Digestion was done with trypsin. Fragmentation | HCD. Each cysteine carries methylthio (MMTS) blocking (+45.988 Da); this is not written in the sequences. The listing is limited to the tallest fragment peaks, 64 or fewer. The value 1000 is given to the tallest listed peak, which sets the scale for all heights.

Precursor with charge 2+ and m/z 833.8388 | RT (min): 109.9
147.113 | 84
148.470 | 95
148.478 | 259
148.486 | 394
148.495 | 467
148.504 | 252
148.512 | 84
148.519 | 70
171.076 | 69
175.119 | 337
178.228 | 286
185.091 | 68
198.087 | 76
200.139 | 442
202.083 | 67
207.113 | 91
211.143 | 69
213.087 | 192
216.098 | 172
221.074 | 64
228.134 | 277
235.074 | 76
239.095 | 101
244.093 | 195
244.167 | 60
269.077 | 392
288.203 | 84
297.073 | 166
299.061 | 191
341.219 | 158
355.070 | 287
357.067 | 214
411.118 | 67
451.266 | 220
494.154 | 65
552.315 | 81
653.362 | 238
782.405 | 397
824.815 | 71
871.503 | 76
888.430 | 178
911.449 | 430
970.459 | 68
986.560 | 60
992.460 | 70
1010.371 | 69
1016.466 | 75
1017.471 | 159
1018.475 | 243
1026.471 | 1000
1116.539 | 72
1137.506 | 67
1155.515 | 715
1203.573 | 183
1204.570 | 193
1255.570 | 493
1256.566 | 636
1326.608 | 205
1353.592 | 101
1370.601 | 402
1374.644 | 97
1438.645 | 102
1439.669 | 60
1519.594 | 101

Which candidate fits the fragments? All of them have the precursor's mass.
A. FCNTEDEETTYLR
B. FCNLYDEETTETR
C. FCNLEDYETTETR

Option A.

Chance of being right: 99%
Fragment annotation:
ion	m/z
y8	1026.47
y9	1155.52
y10	1256.57
y7	911.45
y11	1370.60
y6	782.41
a2	269.08
y1	175.12
y5	653.36
y3	451.27
internal-NT	216.10
b2	297.07
y12	1519.59
y11-NH3	1353.59
y2	288.20
y4	552.32
internal-NT-H2O	198.09
b3	411.12
y9-H2O	1137.51
b4-H2O	494.15